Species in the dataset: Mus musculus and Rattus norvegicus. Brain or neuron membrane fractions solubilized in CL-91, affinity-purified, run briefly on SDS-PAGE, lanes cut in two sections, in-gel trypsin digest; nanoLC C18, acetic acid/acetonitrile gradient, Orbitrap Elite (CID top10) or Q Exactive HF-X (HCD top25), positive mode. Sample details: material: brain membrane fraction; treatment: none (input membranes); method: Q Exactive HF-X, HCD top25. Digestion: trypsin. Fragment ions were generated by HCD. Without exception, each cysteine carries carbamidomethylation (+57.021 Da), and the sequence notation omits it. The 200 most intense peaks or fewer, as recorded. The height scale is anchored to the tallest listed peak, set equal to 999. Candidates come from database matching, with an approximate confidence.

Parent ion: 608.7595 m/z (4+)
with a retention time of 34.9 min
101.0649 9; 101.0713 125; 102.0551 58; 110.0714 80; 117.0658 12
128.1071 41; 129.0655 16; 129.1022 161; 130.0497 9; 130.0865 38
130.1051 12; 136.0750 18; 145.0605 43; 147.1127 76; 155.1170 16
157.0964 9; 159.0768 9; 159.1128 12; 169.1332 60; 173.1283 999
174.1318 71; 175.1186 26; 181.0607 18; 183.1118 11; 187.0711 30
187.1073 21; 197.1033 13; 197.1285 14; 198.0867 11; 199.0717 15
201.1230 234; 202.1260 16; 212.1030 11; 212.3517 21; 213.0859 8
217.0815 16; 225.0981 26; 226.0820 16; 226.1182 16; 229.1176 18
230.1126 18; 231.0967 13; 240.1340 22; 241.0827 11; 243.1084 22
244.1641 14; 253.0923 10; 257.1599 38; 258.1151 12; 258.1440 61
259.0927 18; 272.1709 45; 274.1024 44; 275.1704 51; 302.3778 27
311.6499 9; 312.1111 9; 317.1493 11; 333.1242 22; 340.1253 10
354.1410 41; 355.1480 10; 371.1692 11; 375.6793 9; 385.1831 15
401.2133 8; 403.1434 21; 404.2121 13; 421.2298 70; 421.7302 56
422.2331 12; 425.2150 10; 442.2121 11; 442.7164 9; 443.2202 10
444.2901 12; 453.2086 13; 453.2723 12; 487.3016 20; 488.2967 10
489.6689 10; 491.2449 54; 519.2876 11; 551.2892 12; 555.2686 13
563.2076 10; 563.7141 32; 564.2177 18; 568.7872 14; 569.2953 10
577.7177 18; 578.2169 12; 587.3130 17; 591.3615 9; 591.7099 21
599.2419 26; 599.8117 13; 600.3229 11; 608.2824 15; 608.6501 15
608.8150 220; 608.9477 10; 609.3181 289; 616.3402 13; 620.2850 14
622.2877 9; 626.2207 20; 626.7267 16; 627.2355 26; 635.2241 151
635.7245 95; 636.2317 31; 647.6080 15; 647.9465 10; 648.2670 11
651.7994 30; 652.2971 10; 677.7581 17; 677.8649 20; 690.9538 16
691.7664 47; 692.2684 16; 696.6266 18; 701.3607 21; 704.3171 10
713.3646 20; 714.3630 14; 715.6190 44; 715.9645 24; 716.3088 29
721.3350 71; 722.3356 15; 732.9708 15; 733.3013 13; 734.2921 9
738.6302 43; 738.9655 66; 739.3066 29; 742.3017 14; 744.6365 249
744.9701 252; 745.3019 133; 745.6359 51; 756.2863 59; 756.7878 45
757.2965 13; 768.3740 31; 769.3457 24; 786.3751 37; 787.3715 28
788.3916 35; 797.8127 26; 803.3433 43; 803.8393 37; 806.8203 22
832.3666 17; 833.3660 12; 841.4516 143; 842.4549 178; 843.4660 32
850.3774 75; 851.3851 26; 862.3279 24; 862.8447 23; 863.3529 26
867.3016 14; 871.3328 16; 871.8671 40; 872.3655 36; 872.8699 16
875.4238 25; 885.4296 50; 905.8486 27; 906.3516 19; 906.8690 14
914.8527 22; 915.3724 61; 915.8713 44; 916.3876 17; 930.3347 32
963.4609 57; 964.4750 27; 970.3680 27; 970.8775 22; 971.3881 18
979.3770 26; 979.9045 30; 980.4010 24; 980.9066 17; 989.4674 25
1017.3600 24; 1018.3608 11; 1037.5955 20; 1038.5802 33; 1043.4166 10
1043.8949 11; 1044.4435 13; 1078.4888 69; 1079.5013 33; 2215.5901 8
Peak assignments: y1+ (147.11), y2+ (275.17), y3+ (404.21), y4+ (491.24), y5+ (620.29), y6+ (721.34), y7+ (850.38), y8+ (963.46), y9+ (1078.49), y11++ (651.80), y13++ (803.34), y14++ (871.87), y16++ (979.90), y18+++ (715.62), y19+++ (744.64), b2+ (201.12), b16++ (906.87), y1-H2O+ (129.10), y1-NH3+ (130.09), y2-H2O+ (257.16), y2-NH3+ (258.14), y7-H2O+ (832.37), b2-H2O+ (183.11), a2+ (173.13), int SG-CO (117.07), int SG (145.06), int GE-CO (159.08), int VS-CO (159.11), int GE (187.07), int VS (187.11), int SH-CO (197.10), int ES-H2O (199.07), int E(me)S-H2O (213.09), int ES (217.08), int SH (225.10), int DL (229.12), int E(me)S (231.10), int EE-H2O (241.08), int HD (253.09), int EE (259.09), int SGE (274.10), int SHD (340.13), int ESH (354.14), int SGEE (403.14), int SHDL (453.21), Imm-Q (101.07), Imm-E (102.06), Imm-H (110.07), y1-H2O+ isotope (130.11), a2+ isotope (174.13), b2+ isotope (202.13), int ESH isotope (355.15), y11++ isotope (652.30), y18+++ isotope (715.96), y18+++ 2nd isotope (716.31), y6+ isotope (722.34), y19+++ isotope (744.97), y19+++ 2nd isotope (745.30), y19+++ 3rd isotope (745.64), y13++ isotope (803.84), y7-H2O+ isotope (833.37), y7+ isotope (851.39), y14++ isotope (872.37), y14++ 2nd isotope (872.87), y8+ isotope (964.48), y16++ isotope (980.40), y16++ 2nd isotope (980.91), y9+ isotope (1079.50)
Shortlist:
1. TVSGEESHCE(me)SHDLETESEQK (prob. 80%)
Observed mass: 2431.009 Da